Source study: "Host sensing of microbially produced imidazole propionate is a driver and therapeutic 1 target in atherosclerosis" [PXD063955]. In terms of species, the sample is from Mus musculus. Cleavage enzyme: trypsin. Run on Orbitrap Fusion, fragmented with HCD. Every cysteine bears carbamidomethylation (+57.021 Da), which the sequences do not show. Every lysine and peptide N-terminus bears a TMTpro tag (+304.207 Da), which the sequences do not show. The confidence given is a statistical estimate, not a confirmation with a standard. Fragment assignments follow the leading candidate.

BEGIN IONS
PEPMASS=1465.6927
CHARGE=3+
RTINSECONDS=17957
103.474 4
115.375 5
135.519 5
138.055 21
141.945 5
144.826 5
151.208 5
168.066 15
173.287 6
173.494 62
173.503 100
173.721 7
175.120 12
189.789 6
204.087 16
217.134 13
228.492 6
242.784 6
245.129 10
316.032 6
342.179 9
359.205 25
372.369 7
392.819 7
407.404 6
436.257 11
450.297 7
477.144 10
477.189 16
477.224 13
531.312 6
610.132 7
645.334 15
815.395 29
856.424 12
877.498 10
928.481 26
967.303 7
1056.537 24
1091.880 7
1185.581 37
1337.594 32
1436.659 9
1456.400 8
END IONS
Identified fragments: y1 +R at 175.120, y3 +PS at 359.205, y6 +GTQ at 645.334, y14 at 1337.594, y15 +V at 1436.659, b1 +M at 436.257, b4 +YTD at 815.395, b5 +I at 928.481, b6 +Q at 1056.537, b7 +E at 1185.581, y2-NH3 at 245.129, y3-NH3 at 342.179
Peptide: MYTDIQEPMLNAAQEQFGGNPFATVGSSSTSGEGTQPSR
Posterior probability: 90%
Lower-ranked matches: none
Formula: C180[13C]7H289N49[15N]2O67S2
Precursor error: +3.9 ppm
Bonds covered: 10 of 38
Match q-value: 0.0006
Neutral mass: 4394.056 Da
Order taken from the database: Y2-D4, P8-T24, G26-E33, G34-Q36, P37-S38